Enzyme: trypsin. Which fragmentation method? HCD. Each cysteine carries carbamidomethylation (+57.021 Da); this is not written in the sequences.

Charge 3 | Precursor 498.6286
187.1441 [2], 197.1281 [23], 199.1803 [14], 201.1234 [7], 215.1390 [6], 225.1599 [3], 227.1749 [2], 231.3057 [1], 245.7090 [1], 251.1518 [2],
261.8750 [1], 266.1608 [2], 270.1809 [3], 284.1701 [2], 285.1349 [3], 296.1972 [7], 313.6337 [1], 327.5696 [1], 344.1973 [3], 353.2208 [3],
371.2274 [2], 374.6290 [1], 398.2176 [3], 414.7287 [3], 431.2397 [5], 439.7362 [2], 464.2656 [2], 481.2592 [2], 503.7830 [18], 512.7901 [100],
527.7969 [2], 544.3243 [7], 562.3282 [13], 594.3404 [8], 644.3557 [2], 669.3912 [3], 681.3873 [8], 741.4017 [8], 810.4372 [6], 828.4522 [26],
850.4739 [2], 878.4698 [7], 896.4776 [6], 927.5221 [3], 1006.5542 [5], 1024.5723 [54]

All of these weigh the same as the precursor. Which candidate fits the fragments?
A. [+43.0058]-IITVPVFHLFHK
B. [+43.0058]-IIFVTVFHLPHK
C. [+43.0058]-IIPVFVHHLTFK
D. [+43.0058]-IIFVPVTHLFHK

A; [+43.0058]-IITVPVFHLFHK.

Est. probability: 0.99
What each peak is:
mz,ion
187.1441,internal IT-CO
197.1281,internal VP
201.1234,internal TV
215.1390,internal IT
251.1518,internal HL
266.1608,y2-H2O
270.1809,b2
284.1701,y2
285.1349,internal FH
296.1972,internal VPV
344.1973,internal PVF
353.2208,b3-H2O
371.2274,b3
398.2176,internal FHL
414.7287,y6(2+)
431.2397,y3
464.2656,y7(2+)
481.2592,internal PVFH
512.7901,y8(2+)
544.3243,y4
562.3282,y9(2+)
594.3404,internal PVFHL
669.3912,y11(2+)
681.3873,y5
828.4522,y6
927.5221,y7
1024.5723,y8